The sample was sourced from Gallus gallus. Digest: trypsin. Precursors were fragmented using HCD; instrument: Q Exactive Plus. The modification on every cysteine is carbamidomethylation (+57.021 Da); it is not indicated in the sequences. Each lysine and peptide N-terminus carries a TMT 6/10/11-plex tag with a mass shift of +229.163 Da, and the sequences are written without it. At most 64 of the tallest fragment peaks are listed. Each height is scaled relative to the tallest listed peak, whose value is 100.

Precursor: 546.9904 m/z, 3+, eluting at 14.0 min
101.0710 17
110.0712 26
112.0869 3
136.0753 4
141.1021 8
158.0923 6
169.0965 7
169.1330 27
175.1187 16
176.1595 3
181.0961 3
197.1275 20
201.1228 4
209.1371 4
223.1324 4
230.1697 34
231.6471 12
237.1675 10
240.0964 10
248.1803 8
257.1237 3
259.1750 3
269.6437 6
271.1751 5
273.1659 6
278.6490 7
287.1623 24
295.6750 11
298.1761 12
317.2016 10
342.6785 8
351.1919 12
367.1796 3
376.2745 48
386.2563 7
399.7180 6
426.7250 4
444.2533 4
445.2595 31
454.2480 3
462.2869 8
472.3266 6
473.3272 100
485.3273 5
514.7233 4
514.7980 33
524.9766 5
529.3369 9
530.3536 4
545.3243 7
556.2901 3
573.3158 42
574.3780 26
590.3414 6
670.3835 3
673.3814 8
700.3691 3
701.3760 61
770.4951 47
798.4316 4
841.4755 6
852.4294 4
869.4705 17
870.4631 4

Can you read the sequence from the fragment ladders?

The precursor ion (m/z 546.9904, charge 3+) has a neutral mass of 1637.949 Da.

Take water plus a proton (19.018) as the start and read the y series from the C-terminus:
y1 376.2745: +357.2567 = K(+229.16)
y2 473.3272: +97.0527 = P
y3 574.3780: +101.0508 = T
y5 770.4951: +196.1171 = a mass that would fit P + V
How far from the last y ion to MH+? 868.46 = residues not identified by this step

The b ions, taken from the N-terminus, build up from a proton (1.007):
b1 317.2016: +316.1943 = S with the terminal +229.16
b2 445.2595: +128.0579 = Q
b3 573.3158: +128.0563 = Q
b4 701.3760: +128.0602 = Q
b5 798.4316: +97.0556 = P
b6 869.4705: +71.0389 = A

That gives SQQQPA(196.1171 Da)TPK; these steps do not settle the rest.

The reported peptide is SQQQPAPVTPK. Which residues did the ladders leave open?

196.1171: PV, 196.121 by calculation
Its calculated mass is 1637.951 Da, and the precursor gives 1637.949.

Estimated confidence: firm
Peak labels: 376.27 [y1 +K]; 473.33 [y2 +P]; 237.17 [y2²⁺]; 574.38 [y3 +T]; 770.50 [y5 +PV]; 317.20 [b1 +S]; 445.26 [b2 +Q]; 573.32 [b3 +Q]; 701.38 [b4 +Q]; 798.43 [b5 +P]; 869.47 [b6 +A]; 556.29 [b3-NH3]; 545.32 [a3]; 673.38 [a4]; 841.48 [a6]; 141.10 [PA-CO internal]; 169.10 [PA internal]; 169.13 [PV-CO internal]; 197.13 [PV internal]; 201.12 [VT internal]; 257.12 [QQ internal]; 298.18 [PVT internal]; 101.07 [immonium Q]; 230.17 [whole tag]